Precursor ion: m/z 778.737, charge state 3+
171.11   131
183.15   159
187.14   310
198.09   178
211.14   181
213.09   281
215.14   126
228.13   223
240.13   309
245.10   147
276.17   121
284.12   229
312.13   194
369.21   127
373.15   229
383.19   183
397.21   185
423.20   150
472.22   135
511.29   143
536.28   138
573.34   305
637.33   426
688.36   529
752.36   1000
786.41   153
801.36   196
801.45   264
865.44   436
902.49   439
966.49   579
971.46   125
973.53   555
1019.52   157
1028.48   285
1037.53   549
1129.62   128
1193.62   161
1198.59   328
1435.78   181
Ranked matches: {"GGTNPM[Oxidation]QVGLGLGVATIDTLM[Oxidation]TR": "99%"}
PTMs: oxidation on M6 and oxidation on M21
Formula: C97H168N28O34S2
Theoretical neutral mass: 2333.1719 Da
Explained intensity: 80%
Backbone bonds with an ion: 13 of 22
From protein: Flagellar hook protein FlgE (Cthe_0474, A3DCN3)
Taxon: Acetivibrio thermocellus
Stretches of unproven order: G1-V8, G9-L10, T22-R23
Annotation: 171.11 -> internal GL; 187.14 -> internal TI-CO; 198.09 -> b3-H2O; 215.14 -> internal TI; 228.13 -> internal QV; 245.10 -> internal PM[Oxidation]; 276.17 -> y2; 312.13 -> b4-H2O; 373.15 -> internal PM[Oxidation]Q; 423.20 -> y3; 472.22 -> internal PM[Oxidation]QV; 536.28 -> y4; 573.34 -> y5-CH4SO; 637.33 -> y5; 688.36 -> y6-CH4SO; 752.36 -> y6; 801.36 -> b8; 801.45 -> y7-CH4SO; 865.44 -> y7; 902.49 -> y8-CH4SO; 966.49 -> y8; 971.46 -> b10; 973.53 -> y9-CH4SO; 1019.52 -> y9-H2O; 1028.48 -> b11; 1037.53 -> y9; 1129.62 -> y11-CH4SO; 1193.62 -> y11; 1198.59 -> b13

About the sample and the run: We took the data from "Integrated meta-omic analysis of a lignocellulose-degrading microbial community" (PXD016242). Sample conditions: organism: SEM1b microbial consortium (Ruminiclostridium thermocellum, Coprothermobacter proteolyticus, Methanothermobacter thermautotrophicus and others); material: cells from culture; medium: spruce cellulose medium; time: 23 h. The protease used was trypsin. Mass spectrometer Q Exactive, fragmentation HCD.